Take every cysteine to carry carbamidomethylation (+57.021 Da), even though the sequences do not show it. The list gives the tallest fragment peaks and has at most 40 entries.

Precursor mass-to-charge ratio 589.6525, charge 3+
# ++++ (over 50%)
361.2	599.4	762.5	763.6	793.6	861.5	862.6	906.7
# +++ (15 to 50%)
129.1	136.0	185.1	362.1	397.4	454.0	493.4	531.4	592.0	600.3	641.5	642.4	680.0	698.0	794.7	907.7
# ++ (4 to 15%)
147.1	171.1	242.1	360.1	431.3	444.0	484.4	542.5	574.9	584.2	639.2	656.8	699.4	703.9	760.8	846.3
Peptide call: RVLDDYVIGQDFAKK
Confidence: very high
Mods: none
Precursor error: -0.3 ppm
Backbone bonds with an ion: 6 of 14
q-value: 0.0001
Protein: ATP-dependent Clp protease ATP-binding subunit ClpX (clpX, A9W5F6)
Position in protein: 71-85
Taxon: Methylorubrum extorquens
Order not shown by the fragments: R1-D4, G9-D11, F12-K15
Peak assignments: 136.0 [imm. Y], 397.4 [y7++], 431.3 [b7++], 454.0 [y8++], 484.4 [b4], 493.4 [y4], 599.4 [b5], 600.3 [b5 iso1], 762.5 [b6], 763.6 [b6 iso1], 793.6 [y7], 794.7 [y7 iso1], 861.5 [b7], 906.7 [y8], 907.7 [y8 iso1]

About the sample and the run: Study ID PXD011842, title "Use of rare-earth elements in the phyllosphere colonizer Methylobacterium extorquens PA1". Sample origin: Methylorubrum extorquens PA1. Conditions of this sample: strain: PA1; material: bacterial cells. Digestion enzyme: trypsin. Fragment spectra were generated by HCD and measured on Orbitrap Fusion. Fragments were measured at unit resolution, so match them within 0.5 m/z.